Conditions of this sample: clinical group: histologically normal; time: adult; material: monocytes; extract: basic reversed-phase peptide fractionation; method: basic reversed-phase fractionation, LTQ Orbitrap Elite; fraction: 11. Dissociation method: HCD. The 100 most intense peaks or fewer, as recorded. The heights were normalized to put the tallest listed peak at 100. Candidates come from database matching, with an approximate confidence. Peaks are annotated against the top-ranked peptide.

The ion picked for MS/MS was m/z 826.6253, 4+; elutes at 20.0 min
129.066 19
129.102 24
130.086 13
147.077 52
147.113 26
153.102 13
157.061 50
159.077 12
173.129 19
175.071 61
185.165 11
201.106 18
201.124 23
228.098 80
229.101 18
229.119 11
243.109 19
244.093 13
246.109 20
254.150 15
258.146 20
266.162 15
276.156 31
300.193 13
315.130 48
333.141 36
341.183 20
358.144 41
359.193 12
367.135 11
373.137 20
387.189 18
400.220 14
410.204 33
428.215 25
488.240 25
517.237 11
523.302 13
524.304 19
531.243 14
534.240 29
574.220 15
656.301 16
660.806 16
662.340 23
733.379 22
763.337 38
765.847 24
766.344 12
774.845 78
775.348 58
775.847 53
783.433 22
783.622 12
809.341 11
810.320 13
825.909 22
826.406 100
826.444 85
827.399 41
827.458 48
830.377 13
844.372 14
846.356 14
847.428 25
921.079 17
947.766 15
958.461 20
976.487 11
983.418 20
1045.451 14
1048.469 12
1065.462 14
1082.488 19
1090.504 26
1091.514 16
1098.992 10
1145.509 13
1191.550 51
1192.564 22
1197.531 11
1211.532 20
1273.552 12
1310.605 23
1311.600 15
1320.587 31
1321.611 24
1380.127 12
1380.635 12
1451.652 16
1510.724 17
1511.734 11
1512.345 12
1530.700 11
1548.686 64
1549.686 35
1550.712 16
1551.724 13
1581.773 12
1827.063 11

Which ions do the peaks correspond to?
129.102 [y1-18], 130.086 [y1-17], 147.077 [a2], 147.113 [y1], 157.061 [b2-18], 159.077 [int SA], 173.129 [int SL-28], 175.071 [b2], 201.106 [int PM-28], 201.124 [int SL], 228.098 [b3-18], 229.101 [int PM], 229.119 [int VE], 243.109 [int QN], 244.093 [int EN], 246.109 [b3], 258.146 [y2-18], 266.162 [int HK], 276.156 [y2], 300.193 [int SLV], 315.130 [b4-18], 333.141 [b4], 358.144 [int EPM], 359.193 [int SASL], 373.137 [int EEN], 387.189 [y3-18], 428.215 [b5-18], 488.240 [y8^2+], 534.240 [y4], 574.220 [int PMETD], 660.806 [y11^2+], 662.340 [y5], 733.379 [y6], 765.847 [y13-18^2+], 766.344 [y13-18^2+ M+1], 774.845 [y13^2+], 775.348 [y13^2+ M+1], 775.847 [y13^2+ M+2], 830.377 [y7-17], 844.372 [y21^3+], 847.428 [y7], 958.461 [y8-17], 1048.469 [b19-17^2+], 1090.504 [y9], 1091.514 [y9 M+1], 1098.992 [b20-17^2+], 1191.550 [y10], 1192.564 [y10 M+1], 1197.531 [y20^2+], 1320.587 [y11], 1380.127 [y23^2+], 1380.635 [y23^2+ M+1], 1451.652 [y12], 1530.700 [y13-18], 1548.686 [y13], 1549.686 [y13 M+1]

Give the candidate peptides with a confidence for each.
SSASLVEVHKSEENEEPMETDQNAKEEEK [99%]

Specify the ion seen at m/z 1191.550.
m/z 1191.550 is assigned as y10, that is, the last 10 residues (TDQNAKEEEK), charge 1+.